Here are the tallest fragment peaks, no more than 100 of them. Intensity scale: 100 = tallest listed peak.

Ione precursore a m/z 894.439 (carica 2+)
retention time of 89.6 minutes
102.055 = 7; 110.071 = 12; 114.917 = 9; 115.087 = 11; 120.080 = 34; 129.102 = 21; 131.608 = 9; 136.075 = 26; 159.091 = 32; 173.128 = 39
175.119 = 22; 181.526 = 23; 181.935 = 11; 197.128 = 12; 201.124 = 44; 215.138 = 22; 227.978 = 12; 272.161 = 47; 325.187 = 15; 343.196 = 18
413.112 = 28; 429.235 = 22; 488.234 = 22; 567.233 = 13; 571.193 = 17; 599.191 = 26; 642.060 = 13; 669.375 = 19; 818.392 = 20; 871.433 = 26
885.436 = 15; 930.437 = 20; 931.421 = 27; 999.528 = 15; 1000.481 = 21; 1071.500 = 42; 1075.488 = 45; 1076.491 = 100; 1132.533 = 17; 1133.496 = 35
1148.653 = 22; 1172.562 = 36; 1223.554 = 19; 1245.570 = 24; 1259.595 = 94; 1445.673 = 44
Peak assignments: {"y1 +R": 175.119, "y5": 669.375, "y7 +SD": 871.433, "y8 +E": 1000.481, "y10 +TA": 1172.562, "y11 +S": 1259.595, "y12 +W": 1445.673, "b2 +SL": 201.124, "b3 +A": 272.161, "b4 +A": 343.196, "b4-H2O": 325.187, "a2": 173.128, "parent-H2O 2+": 885.436, "imm(E)": 102.055, "imm(F)": 120.080, "imm(Y)": 136.075, "imm(W)": 159.091}
Peptide: SLAAWSTAESDAFYLR - 0.90
Modified residues: none | Elemental formula: C81H118N20O26 | Matched intensity: 45% | Bond coverage: 9 of 15 | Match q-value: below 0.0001 | Protein: HECT-domain (Ubiquitin-transferase) domain-containing protein (TGME49_280660, S8GMU2) | Protein's organism: Toxoplasma gondii | Observed mass: 1786.863 Da

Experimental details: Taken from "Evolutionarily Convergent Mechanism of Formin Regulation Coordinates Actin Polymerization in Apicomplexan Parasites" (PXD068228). Sample species: Toxoplasma gondii ME49. Experimental condition: strain: ME49; extract: in-gel tryptic digest. Enzyme: trypsin. Instrument | Orbitrap Eclipse.